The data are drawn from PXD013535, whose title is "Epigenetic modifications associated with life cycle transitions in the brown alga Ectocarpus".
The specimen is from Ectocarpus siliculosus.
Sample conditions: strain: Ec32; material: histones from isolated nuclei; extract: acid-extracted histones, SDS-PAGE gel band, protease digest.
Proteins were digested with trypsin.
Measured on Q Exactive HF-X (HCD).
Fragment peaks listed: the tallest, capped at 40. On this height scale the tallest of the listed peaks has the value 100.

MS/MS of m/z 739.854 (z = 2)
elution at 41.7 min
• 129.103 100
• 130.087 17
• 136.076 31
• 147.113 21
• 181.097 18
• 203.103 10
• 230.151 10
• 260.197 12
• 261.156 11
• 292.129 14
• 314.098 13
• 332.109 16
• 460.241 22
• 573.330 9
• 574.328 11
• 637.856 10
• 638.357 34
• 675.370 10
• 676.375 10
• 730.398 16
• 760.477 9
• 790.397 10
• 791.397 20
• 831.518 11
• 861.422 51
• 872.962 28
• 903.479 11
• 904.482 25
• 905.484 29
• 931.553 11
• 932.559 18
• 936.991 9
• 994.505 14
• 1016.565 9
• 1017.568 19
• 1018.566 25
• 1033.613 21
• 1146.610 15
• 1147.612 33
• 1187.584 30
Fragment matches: 861.422 y7 | 136.076 imm(Y) | 1187.584 y11 | 292.129 b2
Top hit: YQGPATPSSTWQR (confidence 0.60)
Observed mass: 1477.693 Da
Probably co-isolated: TTKEIIDASQELK, charge 2, m/z 738.40; its peaks: 147.113 y1 | 203.103 b2 | 260.197 y2 | 460.241 b4 | 675.370 y6 | 790.397 y7 | 903.479 y8 | 1016.565 y9